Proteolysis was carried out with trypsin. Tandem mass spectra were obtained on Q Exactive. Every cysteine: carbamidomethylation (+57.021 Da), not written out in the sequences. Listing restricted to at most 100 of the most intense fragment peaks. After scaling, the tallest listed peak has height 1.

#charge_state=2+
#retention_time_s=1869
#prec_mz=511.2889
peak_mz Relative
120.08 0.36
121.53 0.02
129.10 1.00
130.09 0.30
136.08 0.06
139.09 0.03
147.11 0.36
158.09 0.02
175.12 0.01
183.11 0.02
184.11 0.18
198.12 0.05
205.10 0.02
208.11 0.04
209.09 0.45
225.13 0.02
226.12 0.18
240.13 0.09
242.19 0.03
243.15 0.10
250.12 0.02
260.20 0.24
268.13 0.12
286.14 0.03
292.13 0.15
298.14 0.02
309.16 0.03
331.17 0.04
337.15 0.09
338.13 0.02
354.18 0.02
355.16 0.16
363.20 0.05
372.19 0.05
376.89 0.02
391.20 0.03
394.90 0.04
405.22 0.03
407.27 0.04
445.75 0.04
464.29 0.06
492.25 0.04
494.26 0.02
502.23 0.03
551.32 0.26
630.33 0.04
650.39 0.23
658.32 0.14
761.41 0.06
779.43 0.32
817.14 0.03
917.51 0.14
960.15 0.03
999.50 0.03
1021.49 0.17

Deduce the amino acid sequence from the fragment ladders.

Precursor m/z = 511.2889, charge = 2+, neutral mass = 1020.563 Da.

In the y series, reading runs from the C-terminus and begins at water plus a proton (19.018):
y1 147.11: +128.09 = K
y2 260.20: +113.09 = L/I
y3 407.27: +147.07 = F
y4 464.29: +57.02 = G
y5 551.32: +87.03 = S
y6 650.39: +99.07 = V
y7 779.43: +129.04 = E
Delta mass, final y ion to intact peptide (MH+): 242.14 = a gap that fits E + L/I, or K + N (order open)

We read the b series from the N-terminus, starting from a proton (1.007):
b2 243.15: +242.14 = a gap that fits E + L/I, or K + N (order open)
b3 372.19: +129.04 = E

That gives (242.14 Da)EVSGFLK; these steps do not settle the rest. Mass does not tell L from I, so L stands for either.

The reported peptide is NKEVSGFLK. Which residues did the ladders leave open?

The gap of 242.14 is NK, calculated 242.138.
Its calculated mass is 1020.560 Da, and the precursor gives 1020.563.

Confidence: 0.99
Labelled peaks:
mz,ion
129.10,y1-H2O
130.09,y1-NH3
147.11,y1
225.13,b2-H2O
226.12,b2-NH3
242.19,y2-H2O
243.15,b2
260.20,y2
292.13,internal SGF
354.18,b3-H2O
355.16,b3-NH3
372.19,b3
391.20,internal VSGF
405.22,internal SGFL
407.27,y3
464.29,y4
551.32,y5
650.39,y6
761.41,y7-H2O
779.43,y7